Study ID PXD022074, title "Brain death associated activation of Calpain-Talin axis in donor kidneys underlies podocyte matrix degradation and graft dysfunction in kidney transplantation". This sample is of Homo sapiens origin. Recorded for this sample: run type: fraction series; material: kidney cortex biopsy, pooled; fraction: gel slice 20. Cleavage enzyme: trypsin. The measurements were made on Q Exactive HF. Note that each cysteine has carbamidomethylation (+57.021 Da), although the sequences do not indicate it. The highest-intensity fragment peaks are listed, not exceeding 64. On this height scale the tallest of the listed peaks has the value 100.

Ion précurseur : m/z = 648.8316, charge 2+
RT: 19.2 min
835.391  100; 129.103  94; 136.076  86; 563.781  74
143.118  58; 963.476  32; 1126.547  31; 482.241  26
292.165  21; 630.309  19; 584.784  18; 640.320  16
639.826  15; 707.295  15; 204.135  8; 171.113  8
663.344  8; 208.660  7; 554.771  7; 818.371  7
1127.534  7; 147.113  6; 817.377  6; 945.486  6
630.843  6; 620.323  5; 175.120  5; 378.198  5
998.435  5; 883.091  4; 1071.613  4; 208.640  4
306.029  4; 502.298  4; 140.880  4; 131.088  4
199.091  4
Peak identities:
129.103 y1-H2O
136.076 imm(Y)
143.118 a2
147.113 y1
171.113 b2
204.135 y2
292.165 internal YK
378.198 y4
482.241 y9++
554.771 y10-H2O++
563.781 y10++
620.323 y11++
639.826 p-H2O++
640.320 p-NH3++
663.344 y6
817.377 y8-H2O
818.371 y8-NH3
835.391 y8
945.486 y9-H2O
963.476 y9
1126.547 y10
Rank 1: GIYKGDRESSGK, confident
Modifications: none
Bonds covered: 8 of 11
Protein: Transmembrane emp24 domain-containing protein 2 (TMED2, Q15363)
Organism: Homo sapiens
Observed mass: 1295.649 Da
Order not shown by the fragments: G5-D6, R7-E8